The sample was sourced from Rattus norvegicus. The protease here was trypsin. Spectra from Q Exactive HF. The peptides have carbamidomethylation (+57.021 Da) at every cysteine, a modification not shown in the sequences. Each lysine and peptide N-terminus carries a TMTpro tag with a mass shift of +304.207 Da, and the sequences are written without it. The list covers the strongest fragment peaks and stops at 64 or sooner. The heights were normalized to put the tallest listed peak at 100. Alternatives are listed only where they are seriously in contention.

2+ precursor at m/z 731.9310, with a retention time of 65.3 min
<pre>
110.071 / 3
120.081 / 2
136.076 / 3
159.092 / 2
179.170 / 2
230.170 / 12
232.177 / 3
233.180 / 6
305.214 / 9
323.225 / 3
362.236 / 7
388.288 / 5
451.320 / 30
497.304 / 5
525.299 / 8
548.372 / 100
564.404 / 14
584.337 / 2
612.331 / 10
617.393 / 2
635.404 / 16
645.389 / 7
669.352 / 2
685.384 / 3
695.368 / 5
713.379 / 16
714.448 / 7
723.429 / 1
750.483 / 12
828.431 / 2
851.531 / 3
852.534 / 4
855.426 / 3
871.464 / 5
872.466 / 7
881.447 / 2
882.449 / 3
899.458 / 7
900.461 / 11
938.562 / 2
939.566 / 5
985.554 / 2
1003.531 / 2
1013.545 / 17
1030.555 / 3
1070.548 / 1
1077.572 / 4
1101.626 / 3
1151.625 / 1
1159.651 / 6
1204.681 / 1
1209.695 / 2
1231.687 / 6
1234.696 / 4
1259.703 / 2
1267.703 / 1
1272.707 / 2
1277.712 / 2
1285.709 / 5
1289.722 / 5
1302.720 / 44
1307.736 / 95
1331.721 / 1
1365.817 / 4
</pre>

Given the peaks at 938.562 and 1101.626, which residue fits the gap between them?
A difference of 163.064 is observed; it matches tyrosine (Y), residue mass 163.063.

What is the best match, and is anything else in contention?
1. GYSTWLK	99%

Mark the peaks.
y1 451.320, y2 564.404, y3 750.483, y4 851.531, y5 938.562, y6 1101.626, b1 362.236, b2 525.299, b3 612.331, b4 713.379, b5 899.458, b4-H2O 695.368, b5-H2O 881.447, a2 497.304, a3 584.337, a4 685.384, a5 871.464, immonium Y 136.076, immonium W 159.092, intact tag 305.214, b5-H2O isotope 882.449

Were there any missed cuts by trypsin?
Count: 0.

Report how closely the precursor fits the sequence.
The theoretical value, m/z 731.9311, yields a relative error of -0.2 ppm.

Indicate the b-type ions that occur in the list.
b1, b2, b3, b4 and b5.

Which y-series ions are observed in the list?
y1, y2, y3, y4, y5 and y6.